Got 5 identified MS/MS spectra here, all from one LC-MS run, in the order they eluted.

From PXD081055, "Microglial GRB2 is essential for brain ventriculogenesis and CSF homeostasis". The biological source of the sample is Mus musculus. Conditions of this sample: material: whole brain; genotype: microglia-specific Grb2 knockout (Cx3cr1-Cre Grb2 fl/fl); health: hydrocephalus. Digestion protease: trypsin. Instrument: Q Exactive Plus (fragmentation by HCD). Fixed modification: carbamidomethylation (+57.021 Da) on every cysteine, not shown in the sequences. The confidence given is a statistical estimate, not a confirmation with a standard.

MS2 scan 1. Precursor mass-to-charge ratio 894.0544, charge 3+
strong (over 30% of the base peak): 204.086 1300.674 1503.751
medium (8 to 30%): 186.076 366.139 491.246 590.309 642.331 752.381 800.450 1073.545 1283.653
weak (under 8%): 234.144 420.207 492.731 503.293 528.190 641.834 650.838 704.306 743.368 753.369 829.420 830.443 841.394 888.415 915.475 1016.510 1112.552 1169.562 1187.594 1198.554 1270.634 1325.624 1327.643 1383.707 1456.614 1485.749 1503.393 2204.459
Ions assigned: [(186.076, "oxonium HexNAc-H2O"), (204.086, "oxonium HexNAc"), (234.144, "y2"), (366.139, "oxonium HexHexNAc"), (420.207, "y4"), (491.246, "y5"), (528.190, "oxonium Hex2HexNAc"), (590.309, "y6"), (650.838, "Y0²⁺"), (752.381, "Y1²⁺"), (800.450, "y8"), (915.475, "y9"), (1016.510, "y10"), (1073.545, "y11"), (1169.562, "y12-H2O"), (1187.594, "y12"), (1300.674, "Y0"), (1503.751, "Y1")]
Potential peptides:
  LN[Glycan:HexNAc2Hex6]GTDPIVAADSK as its M+1 isotope - highly likely
Protein: Prolow-density lipoprotein receptor-related protein 1 (Lrp1, Q91ZX7)
Order not shown by the fragments: P6-I7, A10-D11, S12-K13

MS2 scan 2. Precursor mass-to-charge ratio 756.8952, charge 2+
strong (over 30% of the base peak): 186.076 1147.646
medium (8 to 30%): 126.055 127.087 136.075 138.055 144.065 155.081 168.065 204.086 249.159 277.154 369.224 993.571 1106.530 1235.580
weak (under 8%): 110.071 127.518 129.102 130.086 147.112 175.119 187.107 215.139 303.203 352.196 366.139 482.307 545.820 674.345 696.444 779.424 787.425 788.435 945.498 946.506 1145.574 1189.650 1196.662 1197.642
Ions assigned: [(127.087, "a2"), (138.055, "oxonium HexNAc fragment"), (144.065, "oxonium HexNAc fragment"), (155.081, "b2"), (168.065, "oxonium HexNAc-2H2O"), (175.119, "y1"), (186.076, "oxonium HexNAc-H2O"), (204.086, "oxonium HexNAc"), (215.139, "internal-TL"), (352.196, "y3-NH3"), (366.139, "oxonium HexHexNAc"), (369.224, "y3"), (482.307, "y4"), (545.820, "y10²⁺"), (696.444, "y6"), (779.424, "b8"), (993.571, "y9"), (1147.646, "Y0")]
Potential peptides:
  GPPAET[Glycan:O-HexNAc1Hex1]LLPPR - highly likely
Precursor error: +2.6 ppm
Protein: Brevican core protein (Bcan, Q61361)
Order not shown by the fragments: P3-E5, T6-L7

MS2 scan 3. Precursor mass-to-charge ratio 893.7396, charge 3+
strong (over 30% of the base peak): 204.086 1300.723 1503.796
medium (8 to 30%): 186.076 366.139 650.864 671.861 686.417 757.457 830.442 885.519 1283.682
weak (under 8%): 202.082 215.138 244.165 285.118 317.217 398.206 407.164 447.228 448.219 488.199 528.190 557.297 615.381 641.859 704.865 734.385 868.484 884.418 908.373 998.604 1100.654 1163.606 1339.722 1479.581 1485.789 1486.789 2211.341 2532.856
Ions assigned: [(186.076, "oxonium HexNAc-H2O"), (202.082, "b2"), (204.086, "oxonium HexNAc"), (215.138, "internal-TI"), (285.118, "b3-H2O"), (317.217, "y3"), (366.139, "oxonium HexHexNAc"), (398.206, "b4-H2O"), (528.190, "oxonium Hex2HexNAc"), (615.381, "y6"), (650.864, "Y0²⁺"), (686.417, "y7"), (757.457, "y8"), (868.484, "y9-NH3"), (885.519, "y9"), (998.604, "y10"), (1300.723, "Y0"), (1503.796, "Y1")]
Potential peptides:
  N[Glycan:HexNAc2Hex6]STIQAANLAGLK - highly likely
Precursor error: +2.5 ppm
Protein: Heat shock 70 kDa protein 13 (Hspa13, Q8BM72)
Order not shown by the fragments: N1-S2, N8-A10, G11-K13

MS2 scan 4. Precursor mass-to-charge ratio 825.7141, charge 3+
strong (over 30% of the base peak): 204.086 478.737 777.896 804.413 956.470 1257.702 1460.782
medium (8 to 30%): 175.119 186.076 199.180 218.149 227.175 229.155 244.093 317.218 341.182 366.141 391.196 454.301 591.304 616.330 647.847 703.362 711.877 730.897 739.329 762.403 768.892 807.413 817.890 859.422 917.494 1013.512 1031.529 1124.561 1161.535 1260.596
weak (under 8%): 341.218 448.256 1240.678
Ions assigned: [(186.076, "oxonium HexNAc-H2O"), (199.180, "a2"), (204.086, "oxonium HexNAc"), (218.149, "y2"), (227.175, "b2"), (341.218, "b3"), (366.141, "oxonium HexHexNAc"), (454.301, "b4"), (616.330, "y6"), (703.362, "y7"), (730.897, "Y1²⁺"), (804.413, "y8"), (917.494, "y9"), (1031.529, "y10"), (1257.702, "Y0"), (1460.782, "Y1")]
Potential peptides:
  LLN[Glycan:HexNAc2Hex5]LTSPEATAK as its M+1 isotope - highly likely
Protein: Ectonucleoside triphosphate diphosphohydrolase 2 (Entpd2, O55026)
Order not shown by the fragments: P7-T10, A11-K12

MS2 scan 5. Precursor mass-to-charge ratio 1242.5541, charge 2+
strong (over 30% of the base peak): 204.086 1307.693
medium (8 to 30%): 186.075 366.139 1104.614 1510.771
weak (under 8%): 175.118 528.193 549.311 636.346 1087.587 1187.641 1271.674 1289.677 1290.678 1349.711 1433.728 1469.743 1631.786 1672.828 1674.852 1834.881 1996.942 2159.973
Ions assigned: [(175.118, "y1"), (186.075, "oxonium HexNAc-H2O"), (204.086, "oxonium HexNAc"), (366.139, "oxonium HexHexNAc"), (528.193, "oxonium Hex2HexNAc"), (549.311, "y4"), (636.346, "y5"), (1104.614, "Y0"), (1307.693, "Y1"), (1510.771, "Y2"), (1672.828, "Y3"), (1834.881, "Y4"), (1996.942, "Y5")]
Potential peptides:
  GIAN[Glycan:HexNAc2Hex6]LSNFIR as its M+1 isotope - highly likely
Order not shown by the fragments: G1-L5, N7-I9